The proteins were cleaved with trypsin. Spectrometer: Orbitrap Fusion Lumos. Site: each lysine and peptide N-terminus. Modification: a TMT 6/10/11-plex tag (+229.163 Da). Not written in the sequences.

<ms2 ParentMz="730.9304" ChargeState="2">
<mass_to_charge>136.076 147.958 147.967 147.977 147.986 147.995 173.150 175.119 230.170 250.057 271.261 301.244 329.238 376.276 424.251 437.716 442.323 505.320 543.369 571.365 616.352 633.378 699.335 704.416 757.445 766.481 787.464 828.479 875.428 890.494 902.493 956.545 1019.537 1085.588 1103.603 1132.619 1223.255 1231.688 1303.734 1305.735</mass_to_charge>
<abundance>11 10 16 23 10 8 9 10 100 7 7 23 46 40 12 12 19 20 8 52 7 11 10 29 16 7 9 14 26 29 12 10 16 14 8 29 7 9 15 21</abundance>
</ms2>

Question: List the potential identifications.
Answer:
  VLEWAQEK (high)

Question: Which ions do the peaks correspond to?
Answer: [(376.276, "y1"), (505.320, "y2"), (633.378, "y3"), (704.416, "y4"), (890.494, "y5"), (1019.537, "y6"), (1132.619, "y7"), (329.238, "b1"), (442.323, "b2"), (571.365, "b3"), (757.445, "b4"), (828.479, "b5"), (956.545, "b6"), (1085.588, "b7"), (616.352, "y3-17"), (301.244, "a1"), (543.369, "a3"), (230.170, "cleaved tag")]

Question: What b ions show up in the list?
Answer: b1, b2, b3, b4, b5, b6 and b7.